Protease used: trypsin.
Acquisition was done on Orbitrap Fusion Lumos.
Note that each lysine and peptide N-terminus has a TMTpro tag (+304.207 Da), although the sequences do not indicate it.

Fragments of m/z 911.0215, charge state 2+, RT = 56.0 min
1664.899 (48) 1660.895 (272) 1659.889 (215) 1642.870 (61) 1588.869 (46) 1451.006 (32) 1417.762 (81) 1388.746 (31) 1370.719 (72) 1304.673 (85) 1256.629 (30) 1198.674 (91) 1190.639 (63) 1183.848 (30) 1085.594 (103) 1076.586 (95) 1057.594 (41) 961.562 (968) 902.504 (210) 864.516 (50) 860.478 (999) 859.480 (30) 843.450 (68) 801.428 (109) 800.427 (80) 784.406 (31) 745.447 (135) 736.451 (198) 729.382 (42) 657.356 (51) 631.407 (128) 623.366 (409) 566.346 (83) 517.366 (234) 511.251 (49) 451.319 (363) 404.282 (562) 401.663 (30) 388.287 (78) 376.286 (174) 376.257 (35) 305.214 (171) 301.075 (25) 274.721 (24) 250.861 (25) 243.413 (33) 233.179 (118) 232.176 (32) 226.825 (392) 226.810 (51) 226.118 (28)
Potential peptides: {"VINNDPQIGDK": 0.99}
Formula: C67[13C]14H135N17[15N]4O25
Monoisotopic mass: 1820.0289 Da
Mass error: -0.3 ppm
Bonds covered: 10 of 10
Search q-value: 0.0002
Order not shown by the fragments: none
Assigned peaks:
451.319: y1
566.346: y2
623.366: y3
736.451: y4
864.516: y5
961.562: y6
1076.586: y7
1190.639: y8
1304.673: y9
1417.762: y10
404.282: b1
517.366: b2
631.407: b3
745.447: b4
860.478: b5
1085.594: b7
1198.674: b8
1370.719: b10
843.450: b5-NH3
376.286: a1
1057.594: a7
902.504: p-NH3++
226.118: PQ internal
511.251: PQIGD internal
305.214: intact tag